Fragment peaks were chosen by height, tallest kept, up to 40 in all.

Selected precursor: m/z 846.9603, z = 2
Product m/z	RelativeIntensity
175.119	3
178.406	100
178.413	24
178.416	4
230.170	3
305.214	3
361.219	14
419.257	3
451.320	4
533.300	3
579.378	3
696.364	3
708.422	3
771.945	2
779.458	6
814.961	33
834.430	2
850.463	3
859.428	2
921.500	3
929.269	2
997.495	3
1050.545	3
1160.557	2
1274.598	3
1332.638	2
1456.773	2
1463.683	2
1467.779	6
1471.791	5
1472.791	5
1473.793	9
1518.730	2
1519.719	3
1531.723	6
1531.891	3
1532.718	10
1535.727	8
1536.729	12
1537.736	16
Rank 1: [TMTpro]-GM[Oxidation]EYLAEQK[TMTpro], probability 0.90
Mods: a TMTpro tag on the N-terminus, oxidation on M2 and a TMTpro tag on K9
Elemental formula: C62[13C]14H123N13[15N]4O23S
Calculated monoisotopic mass: 1691.9050 Da
Mass error: +0.6 ppm
Explained intensity: 19%
Bonds covered: 4 of 8
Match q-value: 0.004
Taxon: Homo sapiens
Measured neutral mass: 1691.906 Da
Residues whose order the peaks leave open: G1-L5
Peak labels: whole tag 305.214, y1 451.320, y2 579.378, y3 708.422, y4 779.458, prec-CH4SO++ 814.961, b5-CH4SO 850.463, b6-CH4SO 921.500, b7-CH4SO 1050.545

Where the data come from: The material is from Homo sapiens. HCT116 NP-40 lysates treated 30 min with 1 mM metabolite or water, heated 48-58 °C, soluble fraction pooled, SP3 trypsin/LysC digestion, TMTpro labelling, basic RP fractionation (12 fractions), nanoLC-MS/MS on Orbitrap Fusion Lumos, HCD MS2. Experimental condition: strain: HCT116; material: cell lysate; extract: soluble fraction after 48-58 °C heat gradient; multiplexed treatments: water control, O-acetyl-ADP-ribose, ADP-ribose, nicotinamide, NAD, AMP (1 mM each). Digestion was done with trypsin. The mass spectrometer used was Orbitrap Fusion Lumos, with HCD as the fragmentation method.